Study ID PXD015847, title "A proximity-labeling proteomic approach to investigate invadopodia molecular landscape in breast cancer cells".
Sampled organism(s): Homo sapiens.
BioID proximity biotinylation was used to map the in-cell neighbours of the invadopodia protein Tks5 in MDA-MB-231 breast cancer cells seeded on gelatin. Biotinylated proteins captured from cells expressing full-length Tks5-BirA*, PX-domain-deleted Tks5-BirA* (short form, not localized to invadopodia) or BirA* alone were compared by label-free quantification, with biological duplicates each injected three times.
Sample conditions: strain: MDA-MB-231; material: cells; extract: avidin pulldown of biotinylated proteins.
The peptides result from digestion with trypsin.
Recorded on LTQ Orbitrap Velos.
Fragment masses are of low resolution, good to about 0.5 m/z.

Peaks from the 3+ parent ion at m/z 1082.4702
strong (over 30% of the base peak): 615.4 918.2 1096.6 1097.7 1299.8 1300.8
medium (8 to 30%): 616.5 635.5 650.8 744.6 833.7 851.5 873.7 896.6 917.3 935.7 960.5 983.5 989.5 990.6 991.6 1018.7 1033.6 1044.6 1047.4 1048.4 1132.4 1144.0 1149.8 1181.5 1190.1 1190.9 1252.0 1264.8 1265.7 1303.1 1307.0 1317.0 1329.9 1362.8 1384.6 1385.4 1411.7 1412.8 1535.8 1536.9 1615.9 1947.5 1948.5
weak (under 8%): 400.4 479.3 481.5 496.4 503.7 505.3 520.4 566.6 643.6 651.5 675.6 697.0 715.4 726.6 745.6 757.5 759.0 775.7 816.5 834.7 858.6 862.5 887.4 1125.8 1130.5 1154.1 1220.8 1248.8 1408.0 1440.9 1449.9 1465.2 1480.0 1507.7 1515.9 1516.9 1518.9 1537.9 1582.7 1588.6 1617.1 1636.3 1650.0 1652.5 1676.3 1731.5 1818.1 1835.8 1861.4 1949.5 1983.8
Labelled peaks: 479.3 = b3; 615.4 = y5; 616.5 = y5 13C; 744.6 = y6; 745.6 = y6 13C; 873.7 = y7; 918.2 = y16++; 960.5 = y8; 983.5 = b7; 1096.6 = b8; 1097.7 = b8 13C; 1132.4 = y20++; 1144.0 = b19++; 1252.0 = b21++; 1264.8 = b10; 1299.8 = y11; 1300.8 = y11 13C; 1384.6 = y24++; 1411.7 = b11; 1515.9 = y13; 1516.9 = y13 13C; 1615.9 = b13
Possible sequences: {"(cam)-YEEPEYDIPAFGFDSEPELSEEPVEDR": "55%"}
Measured neutral mass: 3244.389 Da